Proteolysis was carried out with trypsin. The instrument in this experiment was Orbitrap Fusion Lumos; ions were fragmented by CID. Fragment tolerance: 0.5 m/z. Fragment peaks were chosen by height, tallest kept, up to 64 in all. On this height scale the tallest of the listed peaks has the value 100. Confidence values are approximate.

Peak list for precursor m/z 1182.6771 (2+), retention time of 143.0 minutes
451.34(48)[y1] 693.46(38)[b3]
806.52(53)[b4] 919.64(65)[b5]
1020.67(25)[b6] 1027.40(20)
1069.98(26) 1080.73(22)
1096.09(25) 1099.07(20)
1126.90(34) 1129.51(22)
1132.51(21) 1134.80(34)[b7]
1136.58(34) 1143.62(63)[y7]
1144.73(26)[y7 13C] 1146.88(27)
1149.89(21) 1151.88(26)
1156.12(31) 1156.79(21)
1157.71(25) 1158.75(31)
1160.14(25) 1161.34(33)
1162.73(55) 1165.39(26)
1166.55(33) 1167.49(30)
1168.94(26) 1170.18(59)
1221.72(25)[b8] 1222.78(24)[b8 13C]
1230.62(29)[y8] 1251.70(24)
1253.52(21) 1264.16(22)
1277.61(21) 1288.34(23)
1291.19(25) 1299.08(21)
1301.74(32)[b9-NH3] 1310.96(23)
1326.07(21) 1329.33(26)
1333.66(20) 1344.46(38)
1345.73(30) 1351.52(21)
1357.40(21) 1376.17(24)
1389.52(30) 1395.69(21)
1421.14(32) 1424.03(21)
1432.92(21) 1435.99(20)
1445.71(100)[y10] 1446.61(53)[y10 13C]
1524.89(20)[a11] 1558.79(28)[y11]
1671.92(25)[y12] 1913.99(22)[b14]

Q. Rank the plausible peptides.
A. [+304.2071]-QLFLITNSPFSFVDK[+304.2071] (0.99)

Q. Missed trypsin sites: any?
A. None present.

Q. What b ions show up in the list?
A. b3, b4, b5, b6, b7, b8 and b14.

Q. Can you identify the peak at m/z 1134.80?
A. mz=1134.80; ion=b7; description=the first 7 residues (QLFLITN), charge 1+

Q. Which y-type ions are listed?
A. y1, y7, y8, y10, y11 and y12.